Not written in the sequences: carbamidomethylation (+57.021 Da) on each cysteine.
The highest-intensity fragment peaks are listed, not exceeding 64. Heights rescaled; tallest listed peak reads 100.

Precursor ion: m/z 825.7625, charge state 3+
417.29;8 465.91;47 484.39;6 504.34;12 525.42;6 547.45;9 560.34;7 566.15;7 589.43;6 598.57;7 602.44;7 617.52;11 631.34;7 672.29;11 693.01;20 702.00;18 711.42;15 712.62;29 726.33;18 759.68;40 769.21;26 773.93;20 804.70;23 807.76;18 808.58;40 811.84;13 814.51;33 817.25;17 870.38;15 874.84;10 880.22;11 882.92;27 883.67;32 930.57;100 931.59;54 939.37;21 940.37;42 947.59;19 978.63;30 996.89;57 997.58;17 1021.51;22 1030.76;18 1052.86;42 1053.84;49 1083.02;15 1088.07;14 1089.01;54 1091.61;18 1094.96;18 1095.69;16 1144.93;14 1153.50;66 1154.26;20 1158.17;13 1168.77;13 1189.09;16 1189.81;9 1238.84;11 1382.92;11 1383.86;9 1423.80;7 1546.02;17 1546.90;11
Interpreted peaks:
417.29	y4
504.34	y5
617.52	y6
930.57	y9
465.91	y9++
547.45	y10++
1423.80	y13
712.62	y13++
769.21	y14++
882.92	y16++
589.43	y16+++
996.89	y18++
1089.01	y20++
726.33	y20+++
1153.50	y21++
1189.09	y22++
484.39	b5
598.57	b6
711.42	b7
1382.92	b13
1546.02	b14
602.44	y11-H2O++
939.37	y17++ or b9
1052.86	b10 or y19++
931.59	y9 M+1
1383.86	b13 M+1
1546.90	b14 M+1
Candidates, best first:
#1 VAEALNILDISDKYPSELSGGQR, 0.99
Modifications: none
Molecular formula: C107H175N29O38
Calculated mass: 2474.2653 Da
Intensity explained: 50%
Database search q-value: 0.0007
Protein: Putative hemin import ATP-binding protein HrtA (vraF, A0A0H3KEW7)
Protein's organism: Staphylococcus aureus
Measured neutral mass: 2474.266 Da
Residues whose order the peaks leave open: A4-L5, L8-D9, S11-K13, P15-E17, G20-R23

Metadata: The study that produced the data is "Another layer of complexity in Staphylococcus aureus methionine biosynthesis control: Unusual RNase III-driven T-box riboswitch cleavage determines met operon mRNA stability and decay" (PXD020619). Species sampled: Staphylococcus aureus subsp. aureus str. Newman. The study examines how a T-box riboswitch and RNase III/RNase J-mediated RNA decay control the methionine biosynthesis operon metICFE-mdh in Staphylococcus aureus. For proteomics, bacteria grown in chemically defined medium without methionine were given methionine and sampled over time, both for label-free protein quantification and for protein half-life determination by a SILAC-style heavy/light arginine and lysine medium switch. Recorded for this sample: strain: Newman; material: cells; medium: chemically defined medium without methionine; treatment: methionine addition after methionine deprivation; dose: 10 mM methionine. The protease used was trypsin. Fragments were measured at unit resolution, so match them within 0.5 m/z.